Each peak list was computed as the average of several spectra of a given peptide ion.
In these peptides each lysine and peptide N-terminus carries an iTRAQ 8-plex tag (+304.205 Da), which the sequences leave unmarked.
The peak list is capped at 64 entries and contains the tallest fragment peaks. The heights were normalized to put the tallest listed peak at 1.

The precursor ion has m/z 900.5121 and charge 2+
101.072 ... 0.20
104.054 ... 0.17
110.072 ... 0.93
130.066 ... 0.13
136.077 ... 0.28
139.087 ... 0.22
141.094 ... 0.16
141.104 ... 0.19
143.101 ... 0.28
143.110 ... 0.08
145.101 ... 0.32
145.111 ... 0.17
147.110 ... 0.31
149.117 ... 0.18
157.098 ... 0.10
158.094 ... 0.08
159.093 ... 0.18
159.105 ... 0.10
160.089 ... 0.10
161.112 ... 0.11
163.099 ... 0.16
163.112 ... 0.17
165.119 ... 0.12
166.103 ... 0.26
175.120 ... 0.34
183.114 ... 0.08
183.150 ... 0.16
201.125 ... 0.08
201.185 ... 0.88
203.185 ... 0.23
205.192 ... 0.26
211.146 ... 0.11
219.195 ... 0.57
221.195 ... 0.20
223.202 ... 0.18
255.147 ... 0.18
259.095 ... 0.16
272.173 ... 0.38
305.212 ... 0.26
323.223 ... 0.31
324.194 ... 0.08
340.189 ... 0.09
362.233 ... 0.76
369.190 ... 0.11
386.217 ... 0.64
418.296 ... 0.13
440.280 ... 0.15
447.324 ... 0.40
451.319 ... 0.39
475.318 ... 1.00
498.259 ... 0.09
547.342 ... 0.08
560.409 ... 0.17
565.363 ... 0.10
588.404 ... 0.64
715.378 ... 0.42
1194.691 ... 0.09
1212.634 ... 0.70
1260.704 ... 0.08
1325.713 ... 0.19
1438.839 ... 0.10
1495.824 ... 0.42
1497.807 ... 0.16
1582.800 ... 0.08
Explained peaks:
175.120 → y1 +R
272.173 → y2 +P
386.217 → y3 +N
715.378 → y6 +ITD
1212.634 → y11
1325.713 → y12 +L
362.233 → b1 +G
475.318 → b2 +L
588.404 → b3 +L
158.094 → y1-NH3
255.147 → y2-NH3
369.190 → y3-NH3
447.324 → a2
560.409 → a3
498.259 → internal PTALD
305.212 → intact tag
Proposed peptides:
  GLLPTALDITDNPR (confidence 0.99)
Share of listed intensity explained: 39% | Source protein: Lipoprotein 28 (nlpA, P04846) | Protein positions: 163-176 | Taxon: Escherichia coli | Order taken from the database: P4-D8, I9-D11

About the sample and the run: The sample under study is from Escherichia coli. For these spectra the fragmentation method was HCD.